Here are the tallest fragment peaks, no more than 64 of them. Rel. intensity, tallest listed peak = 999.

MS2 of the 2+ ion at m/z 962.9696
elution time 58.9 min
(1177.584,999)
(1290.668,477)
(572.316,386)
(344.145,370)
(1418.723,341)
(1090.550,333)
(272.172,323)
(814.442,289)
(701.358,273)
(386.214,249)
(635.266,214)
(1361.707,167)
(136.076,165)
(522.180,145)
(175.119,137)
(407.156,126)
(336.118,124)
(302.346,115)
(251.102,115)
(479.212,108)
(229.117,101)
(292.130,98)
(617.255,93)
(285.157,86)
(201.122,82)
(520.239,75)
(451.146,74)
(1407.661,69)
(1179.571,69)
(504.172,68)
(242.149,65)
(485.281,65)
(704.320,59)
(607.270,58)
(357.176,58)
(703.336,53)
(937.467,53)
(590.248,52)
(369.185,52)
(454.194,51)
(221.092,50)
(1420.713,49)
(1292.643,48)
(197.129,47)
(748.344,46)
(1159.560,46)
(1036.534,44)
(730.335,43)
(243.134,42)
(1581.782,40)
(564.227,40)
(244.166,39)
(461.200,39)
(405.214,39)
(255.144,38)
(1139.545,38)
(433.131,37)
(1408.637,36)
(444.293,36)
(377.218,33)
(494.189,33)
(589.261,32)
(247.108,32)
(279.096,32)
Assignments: y1 (175.119), y2 (272.172), y3 (386.214), y4 (485.281), y5 (572.316), y6 (701.358), y7 (814.442), y9 (1090.550), y10 (1177.584), y11 (1290.668), y12 (1361.707), y13 (1418.723), y14 (1581.782), b2 (229.117), b3 (344.145), b5 (564.227), b6 (635.266), b7 (748.344), y2-NH3 (255.144), y3-NH3 (369.185), y10-H2O (1159.560), b6-H2O (617.255), b7-H2O (730.335), a2 (201.122), a6 (607.270), int(YG) (221.092), int(GAL) (242.149), int(LE) (243.134), int(DY-CO) (251.102), int(DY) (279.096), int(YGA) (292.130), int(DYG) (336.118), int(YGAL) (405.214), int(DYGA) (407.156), int(DDYG) (451.146), imm Y (136.076)
Ranked matches: {"LDDYGALSEFLESVNPR": "confident"}
Modified residues: none
Calculated mass: 1923.9214 Da
Observed mass: 1923.925 Da
Residues whose order the peaks leave open: L1-D2, E9-F10

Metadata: Sample source (organism): Giardia duodenalis assemblage B. Conditions of this sample: strain: WBC6; material: trophozoites; genotype: wild type (untransfected); medium: modified TYI-S-33. Enzymatic digestion was performed using trypsin. Acquired on Q Exactive HF with HCD.